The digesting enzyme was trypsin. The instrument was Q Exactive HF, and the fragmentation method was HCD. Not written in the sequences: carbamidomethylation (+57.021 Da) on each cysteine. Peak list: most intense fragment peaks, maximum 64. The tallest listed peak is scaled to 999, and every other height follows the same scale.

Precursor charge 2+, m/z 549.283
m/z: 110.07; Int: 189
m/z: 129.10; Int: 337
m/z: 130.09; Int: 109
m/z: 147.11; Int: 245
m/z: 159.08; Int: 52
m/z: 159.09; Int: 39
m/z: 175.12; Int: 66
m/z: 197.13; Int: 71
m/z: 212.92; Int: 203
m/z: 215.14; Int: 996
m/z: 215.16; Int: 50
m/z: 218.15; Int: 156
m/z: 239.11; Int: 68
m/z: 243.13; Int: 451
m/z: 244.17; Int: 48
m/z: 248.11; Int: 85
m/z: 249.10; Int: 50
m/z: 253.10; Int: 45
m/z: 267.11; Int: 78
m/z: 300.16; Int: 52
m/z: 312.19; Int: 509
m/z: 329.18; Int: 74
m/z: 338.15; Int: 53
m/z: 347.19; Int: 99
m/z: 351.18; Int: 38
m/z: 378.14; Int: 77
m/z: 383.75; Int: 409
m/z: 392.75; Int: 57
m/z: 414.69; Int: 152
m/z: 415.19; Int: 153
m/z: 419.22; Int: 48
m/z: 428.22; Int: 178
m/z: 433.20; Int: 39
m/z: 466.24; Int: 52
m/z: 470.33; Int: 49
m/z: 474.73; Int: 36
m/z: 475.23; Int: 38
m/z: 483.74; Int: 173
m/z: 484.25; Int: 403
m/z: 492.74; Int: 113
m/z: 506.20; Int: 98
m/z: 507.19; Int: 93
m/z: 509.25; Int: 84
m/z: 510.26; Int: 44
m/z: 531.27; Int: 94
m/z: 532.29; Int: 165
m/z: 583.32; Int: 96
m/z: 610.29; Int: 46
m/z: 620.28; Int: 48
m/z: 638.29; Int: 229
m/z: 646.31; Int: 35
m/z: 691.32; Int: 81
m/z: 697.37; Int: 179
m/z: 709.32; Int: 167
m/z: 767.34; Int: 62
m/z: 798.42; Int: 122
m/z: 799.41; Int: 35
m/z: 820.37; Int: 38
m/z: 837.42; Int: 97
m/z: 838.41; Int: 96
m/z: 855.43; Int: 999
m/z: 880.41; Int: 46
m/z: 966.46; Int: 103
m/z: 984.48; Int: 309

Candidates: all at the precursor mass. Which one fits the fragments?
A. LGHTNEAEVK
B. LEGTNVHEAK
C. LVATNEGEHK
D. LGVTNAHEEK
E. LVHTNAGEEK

Choice B, LEGTNVHEAK. b and y ions with a match: 3 for A, 14 for B, 3 for C, 5 for D and 4 for E.

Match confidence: 0.99
Ions assigned: imm. H at 110.07; y(1)-H2O at 129.10; y(1)-NH3 at 130.09; y(1) at 147.11; internal-GT at 159.08; a(2) at 215.14; y(2) at 218.15; internal-HE-CO at 239.11; b(2) at 243.13; internal-HE-H2O at 249.10; internal-HE at 267.11; b(3) at 300.16; y(3)-H2O at 329.18; internal-HEA at 338.15; y(3) at 347.19; internal-NVH at 351.18; y(8)-H2O^2 at 419.22; y(8)^2 at 428.22; y(4)-H2O at 466.24; y(9)-H2O^2 at 483.74; y(4) at 484.25; y(9)^2 at 492.74; y(5) at 583.32; y(6) at 697.37; y(7) at 798.42; y(8)-H2O at 837.42; y(8)-NH3 at 838.41; y(8) at 855.43; b(8) at 880.41; y(9)-H2O at 966.46; y(9) at 984.48